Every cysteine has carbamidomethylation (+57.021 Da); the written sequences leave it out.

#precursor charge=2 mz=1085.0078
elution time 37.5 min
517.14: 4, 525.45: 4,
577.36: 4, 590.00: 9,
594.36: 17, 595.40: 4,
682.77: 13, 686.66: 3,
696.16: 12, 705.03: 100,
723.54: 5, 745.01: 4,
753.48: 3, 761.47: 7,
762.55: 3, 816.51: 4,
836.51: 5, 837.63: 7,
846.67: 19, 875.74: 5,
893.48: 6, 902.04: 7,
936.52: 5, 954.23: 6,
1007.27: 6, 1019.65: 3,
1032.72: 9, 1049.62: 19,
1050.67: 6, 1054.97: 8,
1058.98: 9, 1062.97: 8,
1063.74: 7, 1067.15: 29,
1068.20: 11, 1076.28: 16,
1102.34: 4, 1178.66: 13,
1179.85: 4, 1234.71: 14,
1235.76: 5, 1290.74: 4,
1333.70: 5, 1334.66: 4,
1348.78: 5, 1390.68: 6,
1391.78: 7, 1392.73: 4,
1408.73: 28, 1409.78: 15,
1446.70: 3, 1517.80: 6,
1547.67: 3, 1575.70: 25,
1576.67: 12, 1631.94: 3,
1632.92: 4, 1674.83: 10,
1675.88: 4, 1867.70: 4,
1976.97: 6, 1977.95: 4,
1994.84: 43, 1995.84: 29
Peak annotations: 577.36: y4-NH3, 590.00: y9^2, 594.36: y4, 595.40: y4 M+1, 696.16: y11-H2O^2, 705.03: y11^2, 723.54: y5, 761.47: b7, 836.51: y6, 846.67: y14^2, 954.23: y16^2, 1019.65: y17^2, 1049.62: y8, 1050.67: y8 M+1, 1076.28: parent-H2O^2, 1178.66: y9, 1179.85: y9 M+1, 1290.74: y10-NH3, 1333.70: b12, 1334.66: b12 M+1, 1390.68: y11-H2O, 1391.78: y11-NH3, 1392.73: y11-NH3 M+1, 1408.73: y11, 1409.78: y11 M+1, 1446.70: b13, 1547.67: a14, 1575.70: b14, 1576.67: b14 M+1, 1674.83: y14-NH3, 1675.88: y14-NH3 M+1, 1976.97: b17-H2O, 1994.84: b17, 1995.84: b17 M+1
Ranking:
#1 MMSQPADTEEGRIEQYKR 0.99
Modifications: none
Formula: C89H145N27O32S2
Precursor error: +0.9 ppm
Intensity explained: 69%
Bonds covered: 10 of 17
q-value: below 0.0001
Source protein: Uncharacterized hydrolase SAV2581 (SAV2581, Q99R57)
Residues: 176-193
Organism: Staphylococcus aureus
Order not fixed by the main ion series: S3-Q4, P5-D7, T8-E9, G11-R12, Q15-K17

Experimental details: Origin (species): Staphylococcus aureus subsp. aureus str. Newman. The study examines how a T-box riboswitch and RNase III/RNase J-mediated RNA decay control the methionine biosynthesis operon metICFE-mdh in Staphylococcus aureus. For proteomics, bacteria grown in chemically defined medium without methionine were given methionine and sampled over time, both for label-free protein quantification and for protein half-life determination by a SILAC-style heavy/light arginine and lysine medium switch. Recorded for this sample: strain: Newman; material: cells; medium: chemically defined medium without methionine; treatment: methionine addition after methionine deprivation; dose: 10 mM methionine; time: 240 min after methionine addition; method: Orbitrap Elite, label-free. Protease for the digest: trypsin. Fragment ions were generated by CID. Fragment masses are of low resolution, good to about 0.5 m/z.